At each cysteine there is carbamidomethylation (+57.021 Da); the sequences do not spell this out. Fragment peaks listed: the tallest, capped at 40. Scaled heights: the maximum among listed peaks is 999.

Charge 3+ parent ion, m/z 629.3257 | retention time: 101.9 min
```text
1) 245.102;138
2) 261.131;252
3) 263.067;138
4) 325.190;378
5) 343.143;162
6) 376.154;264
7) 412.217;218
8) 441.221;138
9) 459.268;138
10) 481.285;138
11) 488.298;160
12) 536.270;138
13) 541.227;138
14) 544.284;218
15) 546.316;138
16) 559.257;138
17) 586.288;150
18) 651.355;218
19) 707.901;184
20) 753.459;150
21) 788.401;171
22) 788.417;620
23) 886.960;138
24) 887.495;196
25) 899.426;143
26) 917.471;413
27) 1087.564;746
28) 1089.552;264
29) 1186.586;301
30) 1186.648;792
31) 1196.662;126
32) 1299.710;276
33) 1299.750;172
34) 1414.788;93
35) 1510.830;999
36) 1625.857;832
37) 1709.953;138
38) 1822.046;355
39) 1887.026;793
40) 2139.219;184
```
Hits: {"IM(ox)DPNIVGLEHYEIAR": 0.90}
Mods: oxidation on M2
Formula: C83H132N22O26S
Share of listed intensity explained: 53%
Bonds covered: 9 of 15
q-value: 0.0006
Protein: ATP synthase subunit beta (XELAEV_18013400mg, A0A974DRZ4)
Neutral mass: 1884.955 Da
Fragment ions: 261.131 -> b2; 325.190 -> internal PNI; 376.154 -> b3; 481.285 -> internal PNIVG; 544.284 -> y9^2; 651.355 -> y5; 788.401 -> y6; 886.960 -> y15^2; 899.426 -> y7-H2O; 917.471 -> y7; 1087.564 -> y9; 1186.648 -> y10; 1299.710 -> y11; 1510.830 -> y13; 1625.857 -> y14

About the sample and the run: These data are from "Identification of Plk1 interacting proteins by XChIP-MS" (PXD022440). The analysed material came from Xenopus laevis. Formaldehyde cross-linked nuclei, sonication, immunoprecipitation with anti-Plk1 or pre-immune serum on protein A Sepharose, short SDS-PAGE, in-gel trypsin digestion; nanoRSLC C18 75 cm, 180 min gradient, TripleTOF 4600, DDA top 20 CID. Proteins were digested with trypsin. The instrument used was TripleTOF 4600.